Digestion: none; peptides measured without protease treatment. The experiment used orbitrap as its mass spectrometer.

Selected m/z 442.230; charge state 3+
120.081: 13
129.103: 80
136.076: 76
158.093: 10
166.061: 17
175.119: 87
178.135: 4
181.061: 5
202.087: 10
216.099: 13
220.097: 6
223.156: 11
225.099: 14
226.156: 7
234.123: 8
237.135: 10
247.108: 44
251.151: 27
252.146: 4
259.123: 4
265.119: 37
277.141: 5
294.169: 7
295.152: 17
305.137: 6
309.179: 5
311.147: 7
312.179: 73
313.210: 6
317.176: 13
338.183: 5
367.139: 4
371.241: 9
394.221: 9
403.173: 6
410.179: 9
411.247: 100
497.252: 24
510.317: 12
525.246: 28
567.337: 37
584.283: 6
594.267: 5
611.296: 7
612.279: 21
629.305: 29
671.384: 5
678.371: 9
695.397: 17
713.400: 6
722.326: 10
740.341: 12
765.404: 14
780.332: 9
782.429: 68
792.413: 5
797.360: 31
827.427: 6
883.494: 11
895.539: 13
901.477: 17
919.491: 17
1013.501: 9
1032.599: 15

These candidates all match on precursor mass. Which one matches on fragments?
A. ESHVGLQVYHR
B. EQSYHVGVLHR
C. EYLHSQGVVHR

Pick C, EYLHSQGVVHR.

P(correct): 0.99
Assigned peaks: 411.25: y3; 175.12: y1; 136.08: imm Y; 312.18: y2; 782.43: y7; 567.34: y5; 265.12: a2; 797.36: b7-18; 525.25: b4-18; 251.15: internal LH; 612.28: b5-18; 295.15: y2-17; 695.40: y6; 901.48: y8-18; 919.49: y8; 225.10: internal HS; 765.40: y7-17; 216.10: internal SQ; 740.34: b6-18; 510.32: y4; 223.16: internal LH-28; 158.09: y1-17; 237.14: internal VH; 678.37: y6-17; 394.22: y3-17; 410.18: internal HSQG; 1013.50: b9; 294.17: y2-18; 338.18: internal LHS